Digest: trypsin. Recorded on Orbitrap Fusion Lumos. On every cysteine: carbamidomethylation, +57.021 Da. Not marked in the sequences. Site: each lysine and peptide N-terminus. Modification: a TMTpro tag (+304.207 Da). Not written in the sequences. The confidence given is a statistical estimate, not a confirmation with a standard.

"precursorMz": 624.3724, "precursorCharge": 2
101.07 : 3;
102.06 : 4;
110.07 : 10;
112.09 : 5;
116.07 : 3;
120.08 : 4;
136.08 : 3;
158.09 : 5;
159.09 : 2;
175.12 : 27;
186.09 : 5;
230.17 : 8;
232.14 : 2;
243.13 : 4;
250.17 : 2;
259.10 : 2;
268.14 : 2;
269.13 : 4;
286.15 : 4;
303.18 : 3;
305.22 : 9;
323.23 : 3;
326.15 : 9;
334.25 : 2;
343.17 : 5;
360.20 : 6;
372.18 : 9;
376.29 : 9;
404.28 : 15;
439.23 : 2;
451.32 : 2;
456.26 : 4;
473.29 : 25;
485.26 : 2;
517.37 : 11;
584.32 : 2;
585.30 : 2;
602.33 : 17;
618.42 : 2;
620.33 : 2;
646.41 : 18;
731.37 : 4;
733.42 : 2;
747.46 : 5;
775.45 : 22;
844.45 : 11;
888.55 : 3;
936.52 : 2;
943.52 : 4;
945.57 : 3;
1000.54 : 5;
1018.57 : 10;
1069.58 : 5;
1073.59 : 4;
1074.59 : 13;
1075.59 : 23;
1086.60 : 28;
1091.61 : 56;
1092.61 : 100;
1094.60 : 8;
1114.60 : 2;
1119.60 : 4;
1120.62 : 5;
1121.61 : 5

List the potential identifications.
VLEELGQR [almost certain, 99%]

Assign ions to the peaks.
Q immonium	101.07
E immonium	102.06
R-NH3 immonium	112.09
y1-NH3	158.09
y1	175.12
y2-NH3	286.15
y2	303.18
intact tag	305.22
y3-NH3	343.17
y3	360.20
LEE internal	372.18
a1	376.29
b1	404.28
y4-NH3	456.26
y4	473.29
LEEL internal	485.26
b2	517.37
y5-H2O	584.32
y5-NH3	585.30
y5	602.33
a3	618.42
b3	646.41
y6	731.37
a4	747.46
b4	775.45
y7	844.45
b5	888.55
b6	945.57

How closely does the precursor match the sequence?
The calculated m/z equals 624.3676; accordingly, the error equals +7.7 ppm.